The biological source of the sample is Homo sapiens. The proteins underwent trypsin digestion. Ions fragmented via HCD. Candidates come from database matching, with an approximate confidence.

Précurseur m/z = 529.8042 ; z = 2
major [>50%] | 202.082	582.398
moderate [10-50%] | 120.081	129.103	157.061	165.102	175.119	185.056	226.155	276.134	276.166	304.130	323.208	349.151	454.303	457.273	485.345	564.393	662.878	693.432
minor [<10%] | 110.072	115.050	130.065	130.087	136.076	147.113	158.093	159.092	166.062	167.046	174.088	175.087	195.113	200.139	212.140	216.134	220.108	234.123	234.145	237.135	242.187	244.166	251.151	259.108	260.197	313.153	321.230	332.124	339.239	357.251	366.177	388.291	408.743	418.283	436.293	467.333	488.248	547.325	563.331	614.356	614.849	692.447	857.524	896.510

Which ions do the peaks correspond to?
[(120.081, "imm F"), (129.103, "y1-H2O"), (130.087, "y1-NH3"), (147.113, "y1"), (174.088, "a2"), (185.056, "b2-NH3"), (195.113, "int(PP)"), (202.082, "b2"), (226.155, "int(PK)"), (242.187, "y2-H2O"), (260.197, "y2"), (276.134, "int(FQ)"), (323.208, "int(PPK)"), (332.124, "b3-NH3"), (339.239, "int(PKL)"), (349.151, "b3"), (388.291, "y3"), (436.293, "int(PPKL)"), (467.333, "y4-H2O"), (485.345, "y4"), (582.398, "y5"), (693.432, "y6-NH3"), (857.524, "y7")]

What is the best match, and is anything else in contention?
SNFQPPKLK
Confidence: 99%

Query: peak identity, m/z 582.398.
Assignment for m/z 582.398: y5, i.e. the last 5 residues (PPKLK), charge 1+.

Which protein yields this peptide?
Mitogen-activated protein kinase kinase kinase kinase 3 (MAP4K3, Q8IVH8), residues 229 to 237; the same sequence is also encoded elsewhere (other genes: 1).